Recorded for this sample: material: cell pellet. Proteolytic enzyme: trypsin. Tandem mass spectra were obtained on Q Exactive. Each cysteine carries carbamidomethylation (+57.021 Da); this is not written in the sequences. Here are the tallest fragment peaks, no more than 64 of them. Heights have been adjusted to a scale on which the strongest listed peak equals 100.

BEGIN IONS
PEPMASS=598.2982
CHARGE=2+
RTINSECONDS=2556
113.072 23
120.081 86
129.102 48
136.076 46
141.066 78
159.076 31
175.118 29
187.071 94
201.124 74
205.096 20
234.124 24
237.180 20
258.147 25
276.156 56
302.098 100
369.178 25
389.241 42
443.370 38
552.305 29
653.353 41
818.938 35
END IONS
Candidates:
- ADDIQTYIEK: 99%
Modified residues: none
Error: +4.2 ppm
Backbone bonds with an ion: 6 of 9
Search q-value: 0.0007
Measured neutral mass: 1194.582 Da
Residues the ladder does not order: A1-D2, I4-Q5, E9-K10
Explained peaks: 302.098: b3, 187.071: b2, 276.156: y2, 129.102: y1-18, 136.076: imm Y, 389.241: y3, 653.353: y5, 159.076: a2, 552.305: y4, 258.147: y2-18